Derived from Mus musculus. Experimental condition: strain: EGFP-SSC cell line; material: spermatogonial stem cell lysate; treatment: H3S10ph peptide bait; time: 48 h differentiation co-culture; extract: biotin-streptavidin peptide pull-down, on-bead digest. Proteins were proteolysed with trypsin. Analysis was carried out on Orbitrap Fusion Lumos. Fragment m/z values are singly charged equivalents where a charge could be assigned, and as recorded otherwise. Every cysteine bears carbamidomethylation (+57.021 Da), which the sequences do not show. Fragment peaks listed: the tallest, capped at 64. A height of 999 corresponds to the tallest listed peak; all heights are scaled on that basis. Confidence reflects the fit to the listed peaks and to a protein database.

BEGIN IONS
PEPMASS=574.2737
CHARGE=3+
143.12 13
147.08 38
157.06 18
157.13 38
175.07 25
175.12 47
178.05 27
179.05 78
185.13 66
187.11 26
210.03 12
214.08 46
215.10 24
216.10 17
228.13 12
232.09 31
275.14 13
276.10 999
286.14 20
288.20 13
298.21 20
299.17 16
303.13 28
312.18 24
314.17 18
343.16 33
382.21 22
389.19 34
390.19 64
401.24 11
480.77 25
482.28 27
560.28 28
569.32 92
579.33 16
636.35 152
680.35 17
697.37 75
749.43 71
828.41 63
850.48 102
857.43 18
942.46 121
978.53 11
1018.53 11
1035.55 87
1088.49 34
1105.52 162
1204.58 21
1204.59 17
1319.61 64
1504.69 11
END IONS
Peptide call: SSGAVDVYNMQSGIHR (99%)
Bonds covered: 13 of 15
Protein match: WD repeat domain 36 (Wdr36, Q3TAQ9)
Location: 462-477
Protein's organism: Mus musculus
Residues whose order the peaks leave open: G13-I14
Peak labels: [(147.08, "a2"), (157.06, "b2-H2O"), (175.07, "b2"), (175.12, "y1"), (214.08, "b3-H2O"), (216.10, "int SGA"), (228.13, "int GAV"), (232.09, "b3"), (275.14, "a4"), (286.14, "int AVD"), (303.13, "b4"), (312.18, "y2"), (314.17, "int VDV"), (343.16, "int GAVD"), (482.28, "y4"), (569.32, "y5"), (680.35, "y6-NH3"), (697.37, "y6"), (828.41, "y7"), (942.46, "y8"), (1088.49, "y9-NH3"), (1105.52, "y9"), (1204.59, "y10"), (1319.61, "y11")]